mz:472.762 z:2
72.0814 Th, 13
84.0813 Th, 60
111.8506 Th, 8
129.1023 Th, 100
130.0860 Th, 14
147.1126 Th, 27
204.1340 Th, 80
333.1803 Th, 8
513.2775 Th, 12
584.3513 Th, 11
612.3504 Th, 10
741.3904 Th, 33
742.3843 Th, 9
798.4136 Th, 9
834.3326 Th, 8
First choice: VREQVEGK (confident, 99%)
Modified residues: none; Formula: C39H69N13O14; Monoisotopic mass: 943.5087 Da; Cleavages seen: 4 of 7; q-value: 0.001; Neutral mass: 943.509 Da
Marked peaks: 147.1126 (y(1)), 204.1340 (y(2)), 333.1803 (y(3)), 513.2775 (b(4)), 612.3504 (b(5)), 741.3904 (b(6)), 798.4136 (b(7)), 129.1023 (y(1)-H2O), 130.0860 (y(1)-NH3), 584.3513 (a(5)), 72.0814 (imm. V), 84.0813 (imm. K-NH3)

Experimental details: Sample: Drosophila melanogaster. Sample conditions: material: whole larvae lysate; extract: anti-Myc immunoprecipitation. Cleaved with trypsin. The spectra were recorded on Q Exactive.